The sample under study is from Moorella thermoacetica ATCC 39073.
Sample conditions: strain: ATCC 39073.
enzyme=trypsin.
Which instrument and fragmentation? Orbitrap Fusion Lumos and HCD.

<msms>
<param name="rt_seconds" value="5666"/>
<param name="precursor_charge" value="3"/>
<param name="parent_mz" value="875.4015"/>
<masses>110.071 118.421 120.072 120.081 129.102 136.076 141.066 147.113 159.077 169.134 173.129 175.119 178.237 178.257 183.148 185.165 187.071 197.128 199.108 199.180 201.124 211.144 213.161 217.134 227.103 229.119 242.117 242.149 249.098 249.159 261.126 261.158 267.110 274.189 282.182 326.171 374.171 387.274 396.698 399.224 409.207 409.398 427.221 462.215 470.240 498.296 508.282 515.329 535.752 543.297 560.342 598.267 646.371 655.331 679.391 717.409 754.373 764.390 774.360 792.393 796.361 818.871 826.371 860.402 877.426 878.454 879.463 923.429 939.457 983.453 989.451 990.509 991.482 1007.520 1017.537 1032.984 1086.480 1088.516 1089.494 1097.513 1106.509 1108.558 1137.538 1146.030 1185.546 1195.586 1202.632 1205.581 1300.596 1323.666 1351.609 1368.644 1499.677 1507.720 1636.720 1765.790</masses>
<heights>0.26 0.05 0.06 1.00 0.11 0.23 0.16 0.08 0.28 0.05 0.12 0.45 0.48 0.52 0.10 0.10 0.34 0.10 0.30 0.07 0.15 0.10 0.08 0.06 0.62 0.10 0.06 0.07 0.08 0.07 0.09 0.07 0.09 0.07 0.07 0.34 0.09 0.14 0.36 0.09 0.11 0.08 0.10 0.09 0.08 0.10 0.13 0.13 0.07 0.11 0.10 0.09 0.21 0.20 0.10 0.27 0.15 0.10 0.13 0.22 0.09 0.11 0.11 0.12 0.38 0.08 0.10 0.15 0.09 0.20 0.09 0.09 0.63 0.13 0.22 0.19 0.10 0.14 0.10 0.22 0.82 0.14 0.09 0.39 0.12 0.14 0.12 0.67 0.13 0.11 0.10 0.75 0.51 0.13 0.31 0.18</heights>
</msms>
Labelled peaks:
  120.081 F immonium
  1106.509 y9
  1368.644 y11
  1205.581 y10
  991.482 y8
  227.103 PE internal
  1499.677 y12
  175.119 y1
  1146.030 y19^2+
  877.426 y7
  326.171 PEV internal
  187.071 b2
  1636.720 y13
  199.108 PE-CO internal
  159.077 a2
  717.409 y6
  110.071 H immonium
  136.076 Y immonium
  1097.513 y18^2+
  646.371 y5
  655.331 PEVTVE internal
  983.453 y16^2+
  1032.984 y17^2+
  1765.790 y14
  201.124 VT internal
  1088.516 y9-H2O
  387.274 y3
  515.329 y4
  173.129 VT-CO internal
  860.402 y7-NH3
  818.871 y13^2+
  1089.494 y9-NH3
  427.221 PEVT internal
  1351.609 y11-NH3
  185.165 LV-CO internal
  498.296 y4-NH3
  229.119 EV internal
  1137.538 y19-NH3^2+
  374.171 EFP internal
  267.110 EH internal
  213.161 LV internal
  249.098 EH-H2O internal
  242.149 QL internal
  274.189 y2
Sequences that fit:
1. GEFPEVTVEHMYVDNC(+57.02)AMQLVR [almost certain]
Formula: C113H174N30O36S3; Mass error: -1.6 ppm; Intensity explained: 65%; Backbone bonds with an ion: 19 of 21; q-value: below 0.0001